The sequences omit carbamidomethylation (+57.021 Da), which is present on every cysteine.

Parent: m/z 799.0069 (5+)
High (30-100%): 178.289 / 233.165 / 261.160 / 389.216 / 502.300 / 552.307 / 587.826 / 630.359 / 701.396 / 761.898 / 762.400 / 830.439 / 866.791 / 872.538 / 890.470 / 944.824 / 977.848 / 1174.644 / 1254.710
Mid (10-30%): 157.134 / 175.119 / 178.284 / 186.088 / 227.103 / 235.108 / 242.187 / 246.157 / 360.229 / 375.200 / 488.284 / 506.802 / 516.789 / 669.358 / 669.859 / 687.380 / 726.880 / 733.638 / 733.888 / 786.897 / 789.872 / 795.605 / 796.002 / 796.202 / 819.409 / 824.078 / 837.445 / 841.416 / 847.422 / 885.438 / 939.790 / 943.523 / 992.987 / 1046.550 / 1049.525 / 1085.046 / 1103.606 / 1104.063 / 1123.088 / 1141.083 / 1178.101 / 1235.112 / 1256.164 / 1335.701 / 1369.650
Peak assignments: 175.119 = y1, 246.157 = y2, 389.216 = y3, 502.300 = y4, 630.359 = y5, 701.396 = y6, 830.439 = y7, 943.523 = y8, 1254.710 = y11, 1046.550 = y19++, 1104.063 = y20++, 1235.112 = y22++, 847.422 = y23+++, 885.438 = y24+++, 939.790 = y25+++, 872.538 = b8, 516.789 = b9++, 1103.606 = b10, 552.307 = b10++, 1174.644 = b11, 587.826 = b11++, 669.358 = b12++, 761.898 = b14++, 819.409 = b15++, 157.134 = a2, 795.605 = p-NH3^5, 186.088 = internal-NA, 235.108 = internal-AY, 669.859 = b12++ M+1, 762.400 = b14++ M+1
Match: AIQLHPLVCAAYNADFDGDQMAVHVPLTLEAQLE[+14.0157]AR, probability 85%
PTMs: methylation on E34; Elemental formula: C176H276N48O54S2; Calculated mass: 3989.9768 Da; Precursor mass error: +5.3 ppm; Share of listed intensity explained: 49%; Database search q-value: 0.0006; From protein: DNA-directed RNA polymerase subunit beta' (rpoC, P0A8T8); Position in protein: 446-481; Order taken from the database: A1-V8, G18-V25, P26-T28

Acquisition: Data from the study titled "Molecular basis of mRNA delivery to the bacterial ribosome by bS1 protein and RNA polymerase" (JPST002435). Organism of origin: Escherichia coli. The sample: fraction: peptide SEC fraction 5. The peptides result from digestion with trypsin. Data were collected with HCD fragmentation on Orbitrap Fusion Lumos.